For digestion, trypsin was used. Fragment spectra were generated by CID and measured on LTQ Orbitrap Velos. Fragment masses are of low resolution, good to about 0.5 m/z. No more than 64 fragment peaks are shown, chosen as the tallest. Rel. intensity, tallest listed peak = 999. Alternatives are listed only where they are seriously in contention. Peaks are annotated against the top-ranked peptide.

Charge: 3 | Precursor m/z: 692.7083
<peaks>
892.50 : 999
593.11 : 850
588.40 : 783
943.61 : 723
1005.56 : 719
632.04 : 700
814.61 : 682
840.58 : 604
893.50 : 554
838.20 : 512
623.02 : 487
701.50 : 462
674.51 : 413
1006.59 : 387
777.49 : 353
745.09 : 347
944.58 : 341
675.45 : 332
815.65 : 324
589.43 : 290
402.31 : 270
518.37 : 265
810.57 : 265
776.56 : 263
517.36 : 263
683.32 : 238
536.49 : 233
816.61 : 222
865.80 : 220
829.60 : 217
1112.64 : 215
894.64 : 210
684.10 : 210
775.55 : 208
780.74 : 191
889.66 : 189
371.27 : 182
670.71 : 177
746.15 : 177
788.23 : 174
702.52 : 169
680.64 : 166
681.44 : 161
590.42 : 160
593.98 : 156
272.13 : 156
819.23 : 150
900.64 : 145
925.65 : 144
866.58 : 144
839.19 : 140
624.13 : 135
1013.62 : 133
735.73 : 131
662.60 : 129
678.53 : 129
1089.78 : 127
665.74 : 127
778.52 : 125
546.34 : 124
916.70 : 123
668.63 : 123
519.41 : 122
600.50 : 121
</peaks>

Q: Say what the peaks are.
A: 402.31 is y3+ | 517.36 is y4+ | 536.49 is y9++ | 588.40 is y5+ | 589.43 is y5+ isotope | 593.11 is y10++ | 623.02 is b11-H2O++ | 632.04 is b11++ | 678.53 is b6+ | 701.50 is y6+ | 702.52 is y6+ isotope | 745.09 is b13++ | 777.49 is b7+ | 778.52 is b7+ isotope | 780.74 is b14++ | 814.61 is y7+ | 815.65 is y7+ isotope | 838.20 is b15++ | 892.50 is b8+ | 893.50 is b8+ isotope | 943.61 is y8+ | 944.58 is y8+ isotope | 1005.56 is b9+ | 1006.59 is b9+ isotope

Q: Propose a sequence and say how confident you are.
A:
1. FRETSGVDLKELIADLNR: 99%

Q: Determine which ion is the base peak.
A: What appears at m/z 892.50 is b8+, namely the first 8 residues (FRETSGVD), charge 1+.

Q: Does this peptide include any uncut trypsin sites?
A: Count: 2. Location: after R2 and K10.